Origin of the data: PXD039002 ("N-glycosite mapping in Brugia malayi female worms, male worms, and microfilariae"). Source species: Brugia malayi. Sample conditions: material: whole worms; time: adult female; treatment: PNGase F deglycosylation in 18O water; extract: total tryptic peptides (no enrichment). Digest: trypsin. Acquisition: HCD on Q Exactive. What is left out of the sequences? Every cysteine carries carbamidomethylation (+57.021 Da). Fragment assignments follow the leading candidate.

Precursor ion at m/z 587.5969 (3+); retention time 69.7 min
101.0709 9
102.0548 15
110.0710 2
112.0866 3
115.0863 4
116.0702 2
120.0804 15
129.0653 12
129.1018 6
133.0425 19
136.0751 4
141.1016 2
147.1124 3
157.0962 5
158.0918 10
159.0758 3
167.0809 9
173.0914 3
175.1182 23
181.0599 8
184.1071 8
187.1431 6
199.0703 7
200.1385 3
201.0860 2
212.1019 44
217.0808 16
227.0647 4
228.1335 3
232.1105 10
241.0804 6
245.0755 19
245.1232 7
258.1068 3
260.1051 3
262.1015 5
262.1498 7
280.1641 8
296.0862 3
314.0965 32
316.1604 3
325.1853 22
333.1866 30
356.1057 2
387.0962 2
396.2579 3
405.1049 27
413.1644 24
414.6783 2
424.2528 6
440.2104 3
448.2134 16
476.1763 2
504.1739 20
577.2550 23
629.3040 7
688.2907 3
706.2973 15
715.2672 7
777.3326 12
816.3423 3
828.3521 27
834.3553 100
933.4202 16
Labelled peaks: 101.0709 is internal GA-CO | 102.0548 is imm. E | 112.0866 is imm. R-NH3 | 129.0653 is internal GA | 129.1018 is internal VG-CO | 133.0425 is imm. C(cam) | 157.0962 is internal VG | 158.0918 is y1-NH3 | 159.0758 is internal AS | 173.0914 is internal AE-CO | 175.1182 is y1 | 184.1071 is internal PN-CO | 200.1385 is internal NL-CO | 201.0860 is internal AE | 212.1019 is internal PN | 217.0808 is a2 | 227.0647 is b2-H2O | 228.1335 is internal NL | 232.1105 is internal CV-CO | 245.0755 is b2 | 245.1232 is y2-NH3 | 258.1068 is internal GAE | 260.1051 is internal CV | 262.1498 is y2 | 316.1604 is y3-NH3 | 325.1853 is internal PNL | 333.1866 is y3 | 387.0962 is b3-H2O | 405.1049 is b3 | 424.2528 is internal VPNL | 448.2134 is y4 | 476.1763 is a4 | 504.1739 is b4 | 577.2550 is y5 | 629.3040 is y12++ | 688.2907 is y6-H2O | 706.2973 is y6 | 715.2672 is b6 | 777.3326 is y7 | 816.3423 is y8-H2O | 828.3521 is b7 | 834.3553 is y8 | 933.4202 is y9
Putative peptide: DECVPNLVGAEEDASR (confidence 99%)
PTMs: only the fixed ones
Elemental formula: C70H113N21O30S
Theoretical neutral mass: 1759.7683 Da
Cleavages seen: 13 of 15
Protein: Heat shock protein 90 (bma-hsp-90, A0A0H5S7Y7)
Position in protein: 697-712
Observed mass: 1759.769 Da
Residues whose order the peaks leave open: D1-E2, P5-N6